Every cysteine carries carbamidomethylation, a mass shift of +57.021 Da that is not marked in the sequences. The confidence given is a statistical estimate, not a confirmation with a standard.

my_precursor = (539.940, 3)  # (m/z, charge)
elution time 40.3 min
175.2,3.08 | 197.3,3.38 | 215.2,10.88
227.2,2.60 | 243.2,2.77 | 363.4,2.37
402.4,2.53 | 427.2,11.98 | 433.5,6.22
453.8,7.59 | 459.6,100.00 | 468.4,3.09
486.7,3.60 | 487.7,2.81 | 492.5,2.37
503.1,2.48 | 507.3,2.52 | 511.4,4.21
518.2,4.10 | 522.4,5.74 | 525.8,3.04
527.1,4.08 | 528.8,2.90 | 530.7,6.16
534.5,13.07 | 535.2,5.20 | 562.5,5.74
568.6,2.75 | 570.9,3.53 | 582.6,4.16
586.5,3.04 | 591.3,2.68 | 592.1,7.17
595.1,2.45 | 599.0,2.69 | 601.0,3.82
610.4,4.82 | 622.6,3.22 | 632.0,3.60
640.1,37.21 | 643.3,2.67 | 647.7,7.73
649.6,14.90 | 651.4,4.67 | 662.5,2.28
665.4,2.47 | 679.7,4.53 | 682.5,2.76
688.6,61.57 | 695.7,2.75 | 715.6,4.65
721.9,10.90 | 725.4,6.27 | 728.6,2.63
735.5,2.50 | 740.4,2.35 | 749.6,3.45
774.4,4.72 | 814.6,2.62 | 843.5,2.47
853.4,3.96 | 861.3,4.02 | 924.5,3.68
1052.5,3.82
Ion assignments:
y1+ 175.2
y5+ 725.4
y6+ 853.4
y7+ 924.5
y8+ 1052.5
y9++ 591.3
y10++ 640.1
y11++ 688.6
y11+++ 459.6
b2+ 243.2
b12++ 721.9
b11-H2O++ 649.6
a2+ 215.2
y6++ or y10+++ 427.2
Match: ELPPEQAQYCVKR
Probability: 99%
Monoisotopic mass: 1616.7981 Da | Bonds covered: 8 of 12 | Protein: Alpha-actinin-2 isoform X1 (ACTN2, A0A6J0T6C4) | Position in protein: 854-866 | Protein's organism: Pogona vitticeps

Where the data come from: Sample: Pogona vitticeps. Cleavage enzyme: trypsin. Measurements were performed with Orbitrap Fusion Lumos as the instrument. Low-resolution MS/MS; allow 0.5 m/z on fragment masses.